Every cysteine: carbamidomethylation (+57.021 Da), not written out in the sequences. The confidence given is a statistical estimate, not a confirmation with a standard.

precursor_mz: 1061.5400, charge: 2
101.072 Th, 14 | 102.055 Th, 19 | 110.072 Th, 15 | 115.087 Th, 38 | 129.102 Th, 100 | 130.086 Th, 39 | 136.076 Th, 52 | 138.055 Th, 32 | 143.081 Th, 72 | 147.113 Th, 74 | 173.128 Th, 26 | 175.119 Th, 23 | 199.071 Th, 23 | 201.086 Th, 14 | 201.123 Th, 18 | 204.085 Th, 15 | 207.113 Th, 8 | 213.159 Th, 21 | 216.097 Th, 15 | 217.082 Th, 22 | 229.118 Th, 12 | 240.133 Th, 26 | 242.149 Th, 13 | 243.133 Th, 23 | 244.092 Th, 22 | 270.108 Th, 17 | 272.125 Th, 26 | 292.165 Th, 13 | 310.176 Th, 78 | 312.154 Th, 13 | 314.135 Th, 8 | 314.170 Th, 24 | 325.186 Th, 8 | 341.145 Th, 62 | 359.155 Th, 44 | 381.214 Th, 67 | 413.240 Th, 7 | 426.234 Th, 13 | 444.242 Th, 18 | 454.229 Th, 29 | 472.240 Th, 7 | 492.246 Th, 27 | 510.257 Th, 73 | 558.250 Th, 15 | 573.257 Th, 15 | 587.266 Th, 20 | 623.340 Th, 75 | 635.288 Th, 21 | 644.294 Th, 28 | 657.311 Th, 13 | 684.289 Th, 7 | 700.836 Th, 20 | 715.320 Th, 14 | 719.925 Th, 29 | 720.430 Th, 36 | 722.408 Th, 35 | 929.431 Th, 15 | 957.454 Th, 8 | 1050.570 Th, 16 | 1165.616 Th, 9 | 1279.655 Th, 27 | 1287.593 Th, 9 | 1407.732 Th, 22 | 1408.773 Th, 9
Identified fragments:
mz,ion
101.072,Imm-Q
102.055,Imm-E
115.087,a2
129.102,y1-H2O
130.086,y1-NH3
136.076,Imm-Y
143.081,b2
147.113,y1
173.128,SI-CO internal
199.071,ES-H2O internal
201.086,AE internal
201.123,SI internal
213.159,LV internal
216.097,SQ internal
217.082,ES internal
229.118,ID internal
242.149,QL internal
243.133,IE internal
244.092,DQ internal
272.125,b3
292.165,y2-H2O
310.176,y2
314.170,IEA internal
341.145,b4-H2O
359.155,b4
381.214,y3
413.240,VIEA internal
444.242,a5
454.229,b5-H2O
472.240,b5
492.246,y4-H2O
510.257,y4
587.266,b6
623.340,y5
635.288,b12-H2O++
644.294,b12++
700.836,b13++
715.320,b7
722.408,y6
957.454,b9
1050.570,y9
1165.616,y10
1279.655,y11
1287.593,b12
1407.732,y12
Suggested sequence: AAESIDQKNDSQLVIEAYK
ID confidence: secure
Mods: none
Calculated mass: 2121.0590 Da
Explained intensity: 82%
Protein: Formin-binding protein 1 (FNBP1, Q96RU3)
Location: 255-273
Organism: Homo sapiens

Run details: The sample was obtained from Homo sapiens. Sample conditions: material: peripheral blood mononuclear cells; treatment: untreated control; extract: cytoplasmic proteins; method: LC-MS/MS, Q Exactive. Enzyme: trypsin. Fragment ions were generated by HCD.